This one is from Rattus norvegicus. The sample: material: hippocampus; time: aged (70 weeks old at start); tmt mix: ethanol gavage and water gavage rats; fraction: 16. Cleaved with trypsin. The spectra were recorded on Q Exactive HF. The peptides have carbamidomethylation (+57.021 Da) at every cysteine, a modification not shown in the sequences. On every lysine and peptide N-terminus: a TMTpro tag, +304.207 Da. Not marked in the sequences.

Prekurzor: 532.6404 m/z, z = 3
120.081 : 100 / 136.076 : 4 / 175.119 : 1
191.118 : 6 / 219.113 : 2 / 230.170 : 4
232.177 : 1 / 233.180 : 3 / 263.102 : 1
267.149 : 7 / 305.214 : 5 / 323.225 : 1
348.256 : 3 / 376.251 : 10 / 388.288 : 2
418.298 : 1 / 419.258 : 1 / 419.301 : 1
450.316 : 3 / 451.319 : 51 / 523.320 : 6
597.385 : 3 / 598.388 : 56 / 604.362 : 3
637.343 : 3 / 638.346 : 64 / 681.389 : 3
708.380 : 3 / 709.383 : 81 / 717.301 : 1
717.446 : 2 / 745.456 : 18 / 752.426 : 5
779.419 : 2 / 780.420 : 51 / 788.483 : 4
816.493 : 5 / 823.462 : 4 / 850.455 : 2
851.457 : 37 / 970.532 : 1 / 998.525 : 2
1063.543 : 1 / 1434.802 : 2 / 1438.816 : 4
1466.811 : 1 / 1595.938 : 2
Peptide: FADVGGFFK
How sure: probable
Mods: only the fixed ones
Elemental formula: C65[13C]14H116N12[15N]4O18
Theoretical neutral mass: 1594.9005 Da
Mass error: -0.7 ppm
Share of listed intensity explained: 60%
Source protein: Neutral alpha-glucosidase AB (Ganab, A0A8I6A6X9)
Protein's organism: Rattus norvegicus
Measured neutral mass: 1594.899 Da
Residues whose order the peaks leave open: F1-A2, V4-G6
Identified fragments: y1 = 451.319 | y2 = 598.388 | y3 = 745.456 | b2 = 523.320 | b3 = 638.346 | b6 = 851.457 | b7 = 998.525 | a6 = 823.462 | a7 = 970.532 | immonium F = 120.081 | whole tag = 305.214